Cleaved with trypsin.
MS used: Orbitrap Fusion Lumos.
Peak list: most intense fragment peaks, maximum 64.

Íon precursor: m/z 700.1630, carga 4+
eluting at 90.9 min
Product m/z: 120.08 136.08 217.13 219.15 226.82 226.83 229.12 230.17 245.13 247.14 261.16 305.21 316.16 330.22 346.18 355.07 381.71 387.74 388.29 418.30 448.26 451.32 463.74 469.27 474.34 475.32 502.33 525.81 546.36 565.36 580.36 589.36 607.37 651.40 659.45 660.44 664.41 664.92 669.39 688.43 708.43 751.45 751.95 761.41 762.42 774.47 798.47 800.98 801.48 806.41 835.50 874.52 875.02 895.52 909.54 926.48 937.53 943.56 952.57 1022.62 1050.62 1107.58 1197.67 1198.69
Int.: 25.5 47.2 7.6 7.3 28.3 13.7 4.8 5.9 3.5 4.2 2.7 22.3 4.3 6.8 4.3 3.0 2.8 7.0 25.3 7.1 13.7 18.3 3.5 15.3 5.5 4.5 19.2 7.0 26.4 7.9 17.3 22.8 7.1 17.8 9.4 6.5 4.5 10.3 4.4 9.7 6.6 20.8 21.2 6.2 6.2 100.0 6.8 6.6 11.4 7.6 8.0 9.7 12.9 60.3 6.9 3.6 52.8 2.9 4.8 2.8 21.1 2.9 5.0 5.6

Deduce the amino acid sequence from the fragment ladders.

For the precursor at m/z 700.1630 in charge state 4+, the neutral mass is 2796.623 Da.

y series, read from the C-terminus, beginning at water plus a proton (19.018):
y1 451.32: +432.30 = K(+304.21)
y2 580.36: +129.04 = E
y3 651.40: +71.04 = A
y4 798.47: +147.07 = F
y5 895.52: +97.05 = P
Gap from the last y ion to MH+: 1902.11 = a gap, not read here

In the b series, reading runs from the N-terminus and begins at a proton (1.007):
b1 418.30: +417.29 = L/I with the terminal +304.21
b2 475.32: +57.02 = G
b3 546.36: +71.04 = A
b4 659.45: +113.09 = L/I
b5 774.47: +115.02 = D
b6 937.53: +163.06 = Y
b7 1050.62: +113.09 = L/I
b8 1197.67: +147.05 = F

Given the precursor mass, the b ion at 1197.67 and the y ion at 895.52 break bonds that are 705.45 apart: a gap, not read here

Sequence with mass gaps: [+304.2071]-LGALDYLF{705.45}PFAEK[+304.2071]. L stands for leucine or isoleucine, which have the same mass.

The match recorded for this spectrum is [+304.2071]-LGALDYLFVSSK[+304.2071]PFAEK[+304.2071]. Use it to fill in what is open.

Gap 705.45 -> VSSK[+304.2071] (705.435)
Calculated mass 2796.625 Da; observed 2796.623 Da.

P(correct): 99%
Peak annotations:
m/z 120.08: immonium F
m/z 136.08: immonium Y
m/z 217.13: PF-CO internal
m/z 219.15: FV-CO internal
m/z 229.12: LD internal
m/z 245.13: PF internal
m/z 247.14: FV internal
m/z 261.16: LF internal
m/z 305.21: whole tag
m/z 316.16: PFA internal
m/z 418.30: b(1)
m/z 448.26: y(5)²⁺
m/z 451.32: y(1)
m/z 475.32: b(2)
m/z 546.36: b(3)
m/z 580.36: y(2)
m/z 589.36: SSK[+304.2071]-H2O internal
m/z 607.37: SSK[+304.2071] internal
m/z 651.40: y(3)
m/z 659.45: b(4)
m/z 664.41: y(6)²⁺
m/z 751.45: y(8)²⁺
m/z 751.95: y(8)²⁺ iso1
m/z 774.47: b(5)
m/z 798.47: y(4)
m/z 800.98: y(9)²⁺
m/z 801.48: y(9)²⁺ iso1
m/z 874.52: y(10)²⁺
m/z 875.02: y(10)²⁺ iso1
m/z 895.52: y(5)
m/z 909.54: a(6)
m/z 937.53: b(6)
m/z 1022.62: a(7)
m/z 1050.62: b(7)
m/z 1197.67: b(8)
m/z 1198.69: b(8) iso1